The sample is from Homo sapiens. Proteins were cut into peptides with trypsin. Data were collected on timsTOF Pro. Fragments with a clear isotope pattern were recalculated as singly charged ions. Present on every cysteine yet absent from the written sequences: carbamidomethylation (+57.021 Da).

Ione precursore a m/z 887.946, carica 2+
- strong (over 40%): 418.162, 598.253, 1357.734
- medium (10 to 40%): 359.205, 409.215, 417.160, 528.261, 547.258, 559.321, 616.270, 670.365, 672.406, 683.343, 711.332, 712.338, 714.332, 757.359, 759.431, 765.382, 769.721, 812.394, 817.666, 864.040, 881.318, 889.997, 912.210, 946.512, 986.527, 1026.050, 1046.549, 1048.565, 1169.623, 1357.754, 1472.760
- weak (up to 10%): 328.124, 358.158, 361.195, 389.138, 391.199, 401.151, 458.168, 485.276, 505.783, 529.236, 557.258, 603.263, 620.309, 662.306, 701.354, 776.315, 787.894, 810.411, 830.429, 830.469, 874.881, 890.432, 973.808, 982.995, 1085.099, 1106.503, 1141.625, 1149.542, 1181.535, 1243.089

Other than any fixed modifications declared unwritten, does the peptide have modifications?
Yes, this peptide carries an acetaldehyde adduct on the N-terminus.

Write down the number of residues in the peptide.
Its length is 16 residues.

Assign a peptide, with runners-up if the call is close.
{"(+26)-EFDPTITDASLSLPSR": 0.90}

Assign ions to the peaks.
1357.734 -> y13; 598.253 -> b5-H2O; 418.162 -> b3; 1046.549 -> y10; 672.406 -> y6; 359.205 -> y3; 759.431 -> y7; 559.321 -> y5; 670.365 -> y13-H2O(2+); 1472.760 -> y14; 711.332 -> b6-H2O; 830.469 -> y8; 1141.625 -> y11-H2O; 810.411 -> y15(2+)

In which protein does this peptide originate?
Caldesmon (CALD1, Q05682), residues 120 to 135.